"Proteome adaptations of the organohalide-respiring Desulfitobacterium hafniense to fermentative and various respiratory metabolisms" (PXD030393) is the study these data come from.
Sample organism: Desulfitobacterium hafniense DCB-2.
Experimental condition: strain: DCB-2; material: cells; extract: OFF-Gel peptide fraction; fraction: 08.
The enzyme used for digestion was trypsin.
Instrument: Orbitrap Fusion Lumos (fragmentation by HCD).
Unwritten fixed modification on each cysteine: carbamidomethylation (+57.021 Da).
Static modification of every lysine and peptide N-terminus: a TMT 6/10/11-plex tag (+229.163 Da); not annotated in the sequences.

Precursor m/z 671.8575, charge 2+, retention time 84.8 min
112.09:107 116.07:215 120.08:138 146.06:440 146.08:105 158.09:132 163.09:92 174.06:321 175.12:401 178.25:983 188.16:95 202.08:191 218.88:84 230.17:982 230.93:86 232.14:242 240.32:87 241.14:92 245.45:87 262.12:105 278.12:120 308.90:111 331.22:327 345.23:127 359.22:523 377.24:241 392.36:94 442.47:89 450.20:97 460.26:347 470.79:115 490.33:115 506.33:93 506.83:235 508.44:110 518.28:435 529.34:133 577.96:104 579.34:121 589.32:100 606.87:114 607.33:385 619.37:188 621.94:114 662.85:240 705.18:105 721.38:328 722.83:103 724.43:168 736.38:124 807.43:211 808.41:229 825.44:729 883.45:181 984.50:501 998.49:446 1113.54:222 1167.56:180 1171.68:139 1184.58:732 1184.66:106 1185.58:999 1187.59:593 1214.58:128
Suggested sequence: ETFNSW[+3.9949]LGR [90%]
PTMs: oxidation to kynurenine on W6
Calculated mass: 1341.6880 Da
Bond coverage: 8 of 8
Observed mass: 1341.700 Da
Stretches of unproven order: none
Assigned peaks:
112.09 → immonium R-NH3
120.08 → immonium F
158.09 → y1-NH3
175.12 → y1
230.17 → whole tag
232.14 → y2
331.22 → a1
345.23 → y3
359.22 → b1
450.20 → int. TFNS
460.26 → b2
518.28 → y4-NH3
579.34 → a3
589.32 → b3-H2O
607.33 → b3
662.85 → precursor-H2O^2+
721.38 → b4
736.38 → y6
808.41 → b5
883.45 → y7
984.50 → y8
998.49 → b6